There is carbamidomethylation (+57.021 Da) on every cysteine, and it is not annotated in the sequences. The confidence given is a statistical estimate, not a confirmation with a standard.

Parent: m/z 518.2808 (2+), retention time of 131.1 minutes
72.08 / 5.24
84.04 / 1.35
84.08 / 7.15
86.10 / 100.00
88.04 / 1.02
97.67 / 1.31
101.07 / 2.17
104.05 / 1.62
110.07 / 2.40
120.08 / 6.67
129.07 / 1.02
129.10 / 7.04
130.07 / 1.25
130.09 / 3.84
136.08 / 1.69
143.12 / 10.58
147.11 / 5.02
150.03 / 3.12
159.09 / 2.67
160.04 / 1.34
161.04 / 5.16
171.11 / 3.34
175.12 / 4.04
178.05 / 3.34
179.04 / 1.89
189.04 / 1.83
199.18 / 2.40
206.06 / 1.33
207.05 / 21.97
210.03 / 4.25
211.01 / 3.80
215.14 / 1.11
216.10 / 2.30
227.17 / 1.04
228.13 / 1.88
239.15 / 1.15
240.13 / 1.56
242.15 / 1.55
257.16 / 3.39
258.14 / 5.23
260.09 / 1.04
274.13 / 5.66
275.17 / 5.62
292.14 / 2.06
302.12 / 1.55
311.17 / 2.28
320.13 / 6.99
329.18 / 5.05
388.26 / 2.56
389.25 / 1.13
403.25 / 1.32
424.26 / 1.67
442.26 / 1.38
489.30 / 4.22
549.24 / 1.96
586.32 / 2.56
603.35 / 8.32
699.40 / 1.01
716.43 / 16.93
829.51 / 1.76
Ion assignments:
| m/z | ion |
|---|---|
| 147.11 | y1 +K |
| 489.30 | y4 +LQT |
| 603.35 | y5 +N |
| 716.43 | y6 +L |
| 129.10 | y1-H2O |
| 130.09 | y1-NH3 |
| 586.32 | y5-NH3 |
| 699.40 | y6-NH3 |
| 302.12 | b3-H2O |
| 215.14 | int. TL |
| 228.13 | int. LN |
| 242.15 | int. LQ |
| 311.17 | int. TLN-H2O |
| 329.18 | int. TLN |
| 442.26 | int. TLNL |
| 84.04 | immonium Q-NH3 |
| 84.08 | immonium K-NH3 |
| 86.10 | immonium L/I |
| 101.07 | immonium Q |
| 104.05 | immonium M |
Interpretation: SMTLNLQTK
Confidence: low
Could also be: SMTLNLTQK, very low
The peaks leave doubt about the order of one residue pair.
Neutral mass: 1034.547 Da

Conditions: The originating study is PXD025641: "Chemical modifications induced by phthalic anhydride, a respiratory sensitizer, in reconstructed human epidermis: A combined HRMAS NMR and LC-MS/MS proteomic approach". Species: Homo sapiens. Experimental condition: material: reconstructed human epidermis; treatment: phthalic anhydride (13C). Protein cleavage by trypsin. MS used: Q Exactive HF.